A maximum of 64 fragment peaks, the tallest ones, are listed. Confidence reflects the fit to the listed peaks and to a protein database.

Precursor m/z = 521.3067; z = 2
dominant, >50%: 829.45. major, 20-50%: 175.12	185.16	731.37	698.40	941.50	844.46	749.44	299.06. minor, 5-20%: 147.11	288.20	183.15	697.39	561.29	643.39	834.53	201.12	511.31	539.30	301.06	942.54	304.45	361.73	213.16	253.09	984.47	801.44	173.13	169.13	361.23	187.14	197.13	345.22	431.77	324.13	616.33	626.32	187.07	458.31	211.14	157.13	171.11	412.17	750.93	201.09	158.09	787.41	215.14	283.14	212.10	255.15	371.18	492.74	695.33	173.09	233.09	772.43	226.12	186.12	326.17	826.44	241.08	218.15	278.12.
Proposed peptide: VLGENAIAVR (almost certain)
Modifications: none; Molecular formula: C45H80N14O14; Calculated monoisotopic mass: 1040.5978 Da; Precursor mass error: +1.0 ppm; Explained intensity: 32%; Cleavages seen: 7 of 9
Peak annotations: [(158.09, "y1-NH3+"), (175.12, "y1+"), (185.16, "a2+"), (213.16, "b2+"), (345.22, "y3+"), (458.31, "y4+"), (643.39, "y6+"), (697.39, "b7+"), (772.43, "y7+"), (829.45, "y8+"), (942.54, "y9+")]

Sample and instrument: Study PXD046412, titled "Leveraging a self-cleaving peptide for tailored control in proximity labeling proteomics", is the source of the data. Source organism: Homo sapiens. Recorded for this sample: material: cells; extract: streptavidin pull-down of biotinylated proteins. Cleavage enzyme: trypsin. The mass spectrometer was Q Exactive HF. Multiply charged fragments may be listed at their singly charged m/z, since the data were charge-deconvoluted.